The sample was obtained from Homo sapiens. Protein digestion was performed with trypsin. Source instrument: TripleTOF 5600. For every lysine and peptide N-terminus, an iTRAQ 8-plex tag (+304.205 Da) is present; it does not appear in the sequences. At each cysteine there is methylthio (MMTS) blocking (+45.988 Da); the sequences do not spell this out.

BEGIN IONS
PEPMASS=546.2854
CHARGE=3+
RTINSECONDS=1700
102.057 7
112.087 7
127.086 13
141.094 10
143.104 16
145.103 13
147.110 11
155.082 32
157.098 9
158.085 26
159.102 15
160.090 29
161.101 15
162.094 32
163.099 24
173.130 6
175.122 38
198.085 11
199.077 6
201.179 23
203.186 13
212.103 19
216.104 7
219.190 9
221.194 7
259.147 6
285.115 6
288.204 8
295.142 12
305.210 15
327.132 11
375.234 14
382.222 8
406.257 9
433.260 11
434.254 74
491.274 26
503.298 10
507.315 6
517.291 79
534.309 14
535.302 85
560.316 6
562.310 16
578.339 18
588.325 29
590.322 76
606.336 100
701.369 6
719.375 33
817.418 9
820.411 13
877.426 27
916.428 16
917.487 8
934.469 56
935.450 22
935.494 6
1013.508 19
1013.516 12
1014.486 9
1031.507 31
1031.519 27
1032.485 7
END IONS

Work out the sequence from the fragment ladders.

The precursor at m/z 546.2854 with charge 3+ has a neutral mass of 1635.834 Da.

From the C-terminus, the y series, with water plus one proton (19.018) as its origin:
y1 175.122: +156.104 = R
y2 288.204: +113.082 = L/I
y3 375.234: +87.030 = S
y4 503.298: +128.064 = Q
y5 590.322: +87.024 = S
y6 719.375: +129.053 = E
y7 820.411: +101.036 = T
y8 877.426: +57.015 = G
y10 1031.507: +154.081 = perhaps G + P (order unknown)
MH+ minus the last y ion: 605.33 = unidentified residues

b series, reading in from the N-terminus, initial value a proton (1.007):
b1 434.254: +433.247 = E with the terminal +304.21
b2 535.302: +101.048 = T
b3 606.336: +71.034 = A

These singly charged ions give only part of the sequence: ETA<gap 154.081>GTESQSLR. L is written for L/I.

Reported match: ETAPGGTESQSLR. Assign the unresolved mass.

PG weighs 154.074, for the gap of 154.081.
Total: 1635.837 Da calculated, 1635.834 Da from the precursor.

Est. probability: 0.99
Peak annotations: 112.087 (R-NH3 immonium); 127.086 (int(PG-CO)); 155.082 (int(PG)); 175.122 (y1); 212.103 (int(PGG)); 288.204 (y2); 305.210 (cleaved tag); 375.234 (y3); 406.257 (a1); 434.254 (b1); 503.298 (y4); 507.315 (a2); 517.291 (b2-H2O); 535.302 (b2); 578.339 (a3); 588.325 (b3-H2O); 590.322 (y5); 606.336 (b3); 701.369 (y6-H2O); 719.375 (y6); 820.411 (y7); 877.426 (y8); 934.469 (y9); 1013.508 (y10-H2O); 1014.486 (y10-NH3); 1031.507 (y10)